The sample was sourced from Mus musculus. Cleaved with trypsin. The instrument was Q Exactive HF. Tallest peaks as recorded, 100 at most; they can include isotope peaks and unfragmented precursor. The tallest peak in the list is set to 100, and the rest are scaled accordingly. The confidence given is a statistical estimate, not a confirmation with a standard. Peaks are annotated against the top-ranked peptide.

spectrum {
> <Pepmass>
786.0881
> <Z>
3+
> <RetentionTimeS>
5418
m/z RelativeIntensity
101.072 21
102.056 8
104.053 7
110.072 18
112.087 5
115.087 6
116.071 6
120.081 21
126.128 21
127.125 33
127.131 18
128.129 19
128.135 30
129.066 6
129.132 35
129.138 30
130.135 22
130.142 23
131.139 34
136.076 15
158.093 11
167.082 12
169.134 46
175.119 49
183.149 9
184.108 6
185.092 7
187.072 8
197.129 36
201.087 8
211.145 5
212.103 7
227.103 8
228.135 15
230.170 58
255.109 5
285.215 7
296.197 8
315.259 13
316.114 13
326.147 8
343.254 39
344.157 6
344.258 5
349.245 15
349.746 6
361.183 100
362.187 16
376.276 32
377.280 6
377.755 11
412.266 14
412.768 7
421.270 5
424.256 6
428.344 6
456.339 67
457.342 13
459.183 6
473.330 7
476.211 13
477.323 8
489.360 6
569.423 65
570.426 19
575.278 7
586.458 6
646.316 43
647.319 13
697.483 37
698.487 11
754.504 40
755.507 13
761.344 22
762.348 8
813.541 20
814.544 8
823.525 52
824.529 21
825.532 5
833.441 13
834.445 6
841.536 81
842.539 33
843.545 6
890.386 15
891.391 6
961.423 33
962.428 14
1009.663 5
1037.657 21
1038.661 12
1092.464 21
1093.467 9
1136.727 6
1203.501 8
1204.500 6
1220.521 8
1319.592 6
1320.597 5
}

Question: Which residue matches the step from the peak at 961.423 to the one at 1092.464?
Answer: The peaks are 131.041 apart, matching methionine (M) with residue mass 131.040.

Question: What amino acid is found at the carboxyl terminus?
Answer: R, arginine.

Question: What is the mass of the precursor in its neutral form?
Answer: 2355.242 Da, i.e. (m/z − 1.00728) × 3.

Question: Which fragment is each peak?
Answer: imm(Q) = 101.072, imm(E) = 102.056, imm(M) = 104.053, imm(R-NH3) = 112.087, reporter ion = 126.128, reporter ion = 127.125, reporter ion = 127.131, reporter ion = 128.129, reporter ion = 128.135, reporter ion = 129.132, reporter ion = 129.138, reporter ion = 130.135, reporter ion = 130.142, reporter ion = 131.139, y1-NH3 = 158.093, int SP-H2O = 167.082, int PV-CO = 169.134, y1 = 175.119, int SP = 185.092, int DA = 187.072, int PV = 197.129, int AE = 201.087, int VQ = 228.135, tag ion = 230.170, int PVV = 296.197, a1 = 315.259, int AED = 316.114, b1 = 343.254, y3-NH3 = 344.157, b1+i = 344.258, y3 = 361.183, y3+i = 362.187, int PVVQ = 424.256, a2 = 428.344, b2 = 456.339, b2+i = 457.342, y4-NH3 = 459.183, y4 = 476.211, b3 = 569.423, b3+i = 570.426, y5 = 575.278, y6 = 646.316, y6+i = 647.319, b4 = 697.483, b4+i = 698.487, b5 = 754.504, b5+i = 755.507, y7 = 761.344, y7+i = 762.348, a6 = 813.541, a6+i = 814.544, b6-H2O = 823.525, b6-H2O+i = 824.529, b6-H2O+2i = 825.532, b6 = 841.536, b6+i = 842.539, b6+2i = 843.545, y8 = 890.386, y8+i = 891.391, y9 = 961.423, y9+i = 962.428, a8 = 1009.663, b8 = 1037.657, b8+i = 1038.661, y10 = 1092.464, y10+i = 1093.467, b9 = 1136.727, y11-NH3 = 1203.501, y11-NH3+i = 1204.500, y11 = 1220.521, y12 = 1319.592, y12+i = 1320.597

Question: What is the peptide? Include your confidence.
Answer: (tmt)-IILQGSPVVQMAEDAVDGER
How sure: near certain, 99%